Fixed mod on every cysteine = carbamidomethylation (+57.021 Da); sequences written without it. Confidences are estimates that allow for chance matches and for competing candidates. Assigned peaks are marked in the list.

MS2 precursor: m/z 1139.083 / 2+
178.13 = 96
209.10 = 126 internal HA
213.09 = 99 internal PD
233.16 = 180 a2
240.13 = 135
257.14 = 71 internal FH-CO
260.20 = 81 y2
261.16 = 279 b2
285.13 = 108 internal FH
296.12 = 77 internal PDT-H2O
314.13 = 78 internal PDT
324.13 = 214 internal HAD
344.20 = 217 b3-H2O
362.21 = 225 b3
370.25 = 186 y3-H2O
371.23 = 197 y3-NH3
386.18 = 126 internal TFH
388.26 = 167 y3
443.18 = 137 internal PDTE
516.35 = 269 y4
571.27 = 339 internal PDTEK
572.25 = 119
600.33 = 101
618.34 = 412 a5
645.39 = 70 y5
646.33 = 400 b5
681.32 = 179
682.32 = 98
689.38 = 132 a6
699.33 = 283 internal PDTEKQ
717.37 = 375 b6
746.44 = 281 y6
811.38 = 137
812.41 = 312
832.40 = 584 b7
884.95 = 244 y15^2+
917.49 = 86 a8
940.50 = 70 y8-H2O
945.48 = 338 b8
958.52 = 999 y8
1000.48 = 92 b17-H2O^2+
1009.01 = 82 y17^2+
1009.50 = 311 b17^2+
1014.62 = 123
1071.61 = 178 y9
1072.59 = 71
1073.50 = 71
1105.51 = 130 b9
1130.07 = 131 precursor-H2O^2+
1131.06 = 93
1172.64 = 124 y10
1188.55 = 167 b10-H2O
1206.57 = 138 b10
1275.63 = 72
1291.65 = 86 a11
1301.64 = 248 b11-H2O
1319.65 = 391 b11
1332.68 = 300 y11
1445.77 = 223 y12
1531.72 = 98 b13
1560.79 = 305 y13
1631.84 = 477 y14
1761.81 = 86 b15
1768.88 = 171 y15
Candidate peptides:
1. LFTFHADICTLPDTEKQIK: very high
Modified residues: only the fixed ones
Formula: C103H161N25O31S
Theoretical neutral mass: 2276.1511 Da
Share of listed intensity explained: 87%
Taxon: Bos taurus
Observed mass: 2276.151 Da
Residues whose order the peaks leave open: L1-F2, P12-D13, I18-K19

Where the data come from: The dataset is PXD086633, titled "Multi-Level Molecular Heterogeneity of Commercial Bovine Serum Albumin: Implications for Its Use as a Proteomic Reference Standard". The sample under study is from Bos taurus. Protease used: trypsin. The peptide ions were fragmented by HCD; the mass spectrometer was Q Exactive.